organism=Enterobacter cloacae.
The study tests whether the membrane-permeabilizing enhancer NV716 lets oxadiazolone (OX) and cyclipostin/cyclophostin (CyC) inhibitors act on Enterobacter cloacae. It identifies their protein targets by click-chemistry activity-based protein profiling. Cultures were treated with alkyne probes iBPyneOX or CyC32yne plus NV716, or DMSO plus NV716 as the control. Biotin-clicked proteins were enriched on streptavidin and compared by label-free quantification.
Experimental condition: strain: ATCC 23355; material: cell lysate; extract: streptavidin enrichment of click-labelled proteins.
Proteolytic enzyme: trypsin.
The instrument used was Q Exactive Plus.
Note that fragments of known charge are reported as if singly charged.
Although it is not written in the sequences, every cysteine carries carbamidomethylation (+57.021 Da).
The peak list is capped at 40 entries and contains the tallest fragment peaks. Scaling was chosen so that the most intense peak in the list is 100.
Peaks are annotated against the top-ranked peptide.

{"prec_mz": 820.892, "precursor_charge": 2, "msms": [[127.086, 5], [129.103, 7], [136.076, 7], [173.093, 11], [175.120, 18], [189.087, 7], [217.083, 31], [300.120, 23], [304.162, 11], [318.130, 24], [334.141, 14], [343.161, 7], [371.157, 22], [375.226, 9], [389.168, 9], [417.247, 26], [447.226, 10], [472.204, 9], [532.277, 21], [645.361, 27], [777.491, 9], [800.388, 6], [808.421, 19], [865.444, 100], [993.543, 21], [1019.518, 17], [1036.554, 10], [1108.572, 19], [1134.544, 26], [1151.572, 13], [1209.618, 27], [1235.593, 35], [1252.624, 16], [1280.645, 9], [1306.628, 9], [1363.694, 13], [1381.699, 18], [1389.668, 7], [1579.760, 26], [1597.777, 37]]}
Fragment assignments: Imm-Y at 136.08; int(TA) at 173.09; y(1) at 175.12; a(2) at 189.09; b(2) at 217.08; b(3)-H2O at 300.12; y(2) at 304.16; b(3) at 318.13; b(4)-H2O at 371.16; b(4) at 389.17; y(3) at 417.25; b(5)-H2O at 472.20; y(4) at 532.28; y(5) at 645.36; y(6) at 808.42; y(7) at 865.44; y(8)-NH3 at 1019.52; y(8) at 1036.55; y(9)-NH3 at 1134.54; y(9) at 1151.57; y(10)-NH3 at 1235.59; y(10) at 1252.62; y(11)-NH3 at 1306.63
Top hit: TDTATDK(+43.01)GYLDIER
Confidence in the match: highly likely
Modified residues: carbamylation on K7
Backbone bonds with an ion: 12 of 13
Protein match: Aminopeptidase N (pepN, A0A7H8UIF1)